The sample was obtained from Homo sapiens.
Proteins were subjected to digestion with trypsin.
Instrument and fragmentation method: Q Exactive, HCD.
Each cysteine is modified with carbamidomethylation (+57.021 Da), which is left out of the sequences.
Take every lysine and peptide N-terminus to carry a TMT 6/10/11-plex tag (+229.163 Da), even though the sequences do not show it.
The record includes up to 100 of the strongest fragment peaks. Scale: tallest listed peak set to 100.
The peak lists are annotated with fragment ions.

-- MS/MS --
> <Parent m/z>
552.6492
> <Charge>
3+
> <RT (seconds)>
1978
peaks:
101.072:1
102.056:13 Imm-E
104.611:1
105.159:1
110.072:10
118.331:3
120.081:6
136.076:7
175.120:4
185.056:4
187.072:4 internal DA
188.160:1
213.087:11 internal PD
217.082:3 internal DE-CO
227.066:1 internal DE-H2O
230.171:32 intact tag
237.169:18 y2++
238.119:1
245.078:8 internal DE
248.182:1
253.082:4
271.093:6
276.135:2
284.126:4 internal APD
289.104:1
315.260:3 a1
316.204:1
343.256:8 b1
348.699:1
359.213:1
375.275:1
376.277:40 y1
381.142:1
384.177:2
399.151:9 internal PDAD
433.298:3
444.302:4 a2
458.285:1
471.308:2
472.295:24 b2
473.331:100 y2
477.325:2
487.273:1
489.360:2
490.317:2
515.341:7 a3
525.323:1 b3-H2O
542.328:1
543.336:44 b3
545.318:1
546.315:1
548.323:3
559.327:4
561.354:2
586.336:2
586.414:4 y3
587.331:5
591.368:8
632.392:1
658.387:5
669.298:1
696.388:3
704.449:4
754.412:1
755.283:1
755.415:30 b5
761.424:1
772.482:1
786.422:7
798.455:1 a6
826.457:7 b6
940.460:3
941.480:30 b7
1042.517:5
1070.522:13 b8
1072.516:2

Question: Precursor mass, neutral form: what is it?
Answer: Using (m/z − 1.00728) × 3, the mass is 1654.926 Da.

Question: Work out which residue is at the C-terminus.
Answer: Lysine, symbol K.

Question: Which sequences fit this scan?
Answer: LEAPDADELPK, probability 99%

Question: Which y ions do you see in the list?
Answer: y1, y2 and y3.

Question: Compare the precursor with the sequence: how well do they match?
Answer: Calculation gives m/z 552.6467, hence an error of +4.5 ppm.

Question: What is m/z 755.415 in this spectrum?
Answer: The peak at m/z 755.415 comes from b5, that is, the first 5 residues (LEAPD), charge 1+.

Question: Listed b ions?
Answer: b1, b2, b3, b5, b6, b7 and b8.